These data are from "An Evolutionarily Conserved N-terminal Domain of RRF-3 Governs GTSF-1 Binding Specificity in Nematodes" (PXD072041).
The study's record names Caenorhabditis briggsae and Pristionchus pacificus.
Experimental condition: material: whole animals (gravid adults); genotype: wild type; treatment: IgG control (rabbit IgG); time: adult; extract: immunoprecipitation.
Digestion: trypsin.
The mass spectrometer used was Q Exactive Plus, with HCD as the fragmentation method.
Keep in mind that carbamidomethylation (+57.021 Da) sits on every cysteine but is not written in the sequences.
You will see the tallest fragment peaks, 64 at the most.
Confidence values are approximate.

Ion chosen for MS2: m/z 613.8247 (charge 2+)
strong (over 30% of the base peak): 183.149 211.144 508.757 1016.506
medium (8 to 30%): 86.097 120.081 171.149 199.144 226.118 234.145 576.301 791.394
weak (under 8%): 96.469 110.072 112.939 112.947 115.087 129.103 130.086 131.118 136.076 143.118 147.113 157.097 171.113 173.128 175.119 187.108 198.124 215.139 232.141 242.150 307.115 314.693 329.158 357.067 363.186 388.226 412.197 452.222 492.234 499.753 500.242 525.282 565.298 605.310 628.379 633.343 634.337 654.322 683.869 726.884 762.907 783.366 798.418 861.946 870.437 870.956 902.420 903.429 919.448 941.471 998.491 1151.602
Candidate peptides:
* PIPQWIEESK, confident, 99%
Modifications: none; Formula: C57H87N13O17; Share of listed intensity explained: 73%; From protein: Uncharacterized protein (WBGene00104946, A0A8R1YFW3); Species: Pristionchus pacificus; Neutral mass: 1225.635 Da; Order taken from the database: none
Identified fragments: 183.149 -> a(2), 508.757 -> y(8)^2, 1016.506 -> y(8), 211.144 -> b(2), 86.097 -> L/I immonium, 791.394 -> y(6), 226.118 -> int(PQ), 234.145 -> y(2), 500.242 -> y(8)-17^2, 129.103 -> y(1)-18, 147.113 -> y(1), 605.310 -> y(5), 919.448 -> y(7), 492.234 -> y(4), 412.197 -> int(PQW), 565.298 -> y(9)^2, 198.124 -> int(PQ-28), 525.282 -> int(IPQW), 783.366 -> int(PQWIEE), 654.322 -> int(PQWIE), 998.491 -> y(8)-18, 363.186 -> y(3), 130.086 -> y(1)-17, 499.753 -> y(8)-18^2, 902.420 -> y(7)-17